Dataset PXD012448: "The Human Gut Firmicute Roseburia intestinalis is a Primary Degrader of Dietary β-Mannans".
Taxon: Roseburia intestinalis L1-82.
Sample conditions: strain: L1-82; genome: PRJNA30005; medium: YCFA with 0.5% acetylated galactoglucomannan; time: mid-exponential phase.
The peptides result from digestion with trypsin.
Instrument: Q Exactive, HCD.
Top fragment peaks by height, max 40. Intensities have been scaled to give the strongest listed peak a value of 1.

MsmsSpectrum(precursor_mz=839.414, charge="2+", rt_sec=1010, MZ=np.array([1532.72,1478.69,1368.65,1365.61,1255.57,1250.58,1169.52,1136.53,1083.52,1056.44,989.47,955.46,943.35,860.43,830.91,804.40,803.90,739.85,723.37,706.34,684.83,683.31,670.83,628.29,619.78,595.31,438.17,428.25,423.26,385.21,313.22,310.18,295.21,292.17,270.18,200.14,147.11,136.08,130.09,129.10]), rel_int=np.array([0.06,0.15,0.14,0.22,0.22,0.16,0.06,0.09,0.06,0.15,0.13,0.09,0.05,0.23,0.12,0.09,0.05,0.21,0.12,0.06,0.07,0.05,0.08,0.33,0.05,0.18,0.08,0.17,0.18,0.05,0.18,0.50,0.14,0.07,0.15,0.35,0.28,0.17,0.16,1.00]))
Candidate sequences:
  AKLDNFEHQGDIYK - very high
Modifications: none | Explained intensity: 91% | Backbone bonds with an ion: 12 of 13 | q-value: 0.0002 | Residues the ladder does not order: G10-D11
Peak identities: y1-H2O at 129.10; y1-NH3 at 130.09; imm Y at 136.08; y1 at 147.11; b2 at 200.14; y2-H2O at 292.17; b3-H2O at 295.21; y2 at 310.18; b3 at 313.22; y3 at 423.26; b4 at 428.25; internal HQGD at 438.17; y5 at 595.31; b11-NH3^2+ at 619.78; b11^2+ at 628.29; y11^2+ at 683.31; b12^2+ at 684.83; y6-NH3 at 706.34; y6 at 723.37; y12^2+ at 739.85; y13^2+ at 803.90; y13^2+ 13C at 804.40; p-NH3^2+ at 830.91; y7 at 860.43; b8 at 955.46; y8 at 989.47; b9 at 1083.52; y9 at 1136.53; y10 at 1250.58; b11 at 1255.57; y11 at 1365.61; b12 at 1368.65; y12 at 1478.69